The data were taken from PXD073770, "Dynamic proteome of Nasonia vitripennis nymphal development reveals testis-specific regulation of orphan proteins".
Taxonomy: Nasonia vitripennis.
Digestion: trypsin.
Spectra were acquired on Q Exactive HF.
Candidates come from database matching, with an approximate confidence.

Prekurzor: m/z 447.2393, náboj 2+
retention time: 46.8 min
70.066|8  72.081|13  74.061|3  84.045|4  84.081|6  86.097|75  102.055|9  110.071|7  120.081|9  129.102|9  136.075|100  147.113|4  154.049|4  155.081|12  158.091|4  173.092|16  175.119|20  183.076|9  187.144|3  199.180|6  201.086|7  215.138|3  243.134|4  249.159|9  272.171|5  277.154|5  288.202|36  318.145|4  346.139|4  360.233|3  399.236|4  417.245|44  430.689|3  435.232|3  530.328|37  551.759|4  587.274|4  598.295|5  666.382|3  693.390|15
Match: EAYLELR
Probability correct: 0.99
Close rivals: none found
Chemical formula: C40H64N10O13; Precursor error: -1.5 ppm; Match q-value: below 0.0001; From protein: NADH dehydrogenase [ubiquinone] 1 beta subcomplex subunit 11, mitochondrial (103317220, A0A7M7HF70); Residues: 120-126; Residues whose order the peaks leave open: E1-A2
Fragment assignments:
- 175.12: y1
- 288.20: y2
- 417.25: y3
- 530.33: y4
- 693.39: y5
- 201.09: b2
- 158.09: y1-17
- 399.24: y3-18
- 183.08: b2-18
- 346.14: b3-18
- 102.06: a1
- 173.09: a2
- 215.14: int. LE-28
- 243.13: int. LE
- 249.16: int. YL-28
- 277.15: int. YL
- 84.05: Imm-E-18
- 86.10: Imm-L/I
- 136.08: Imm-Y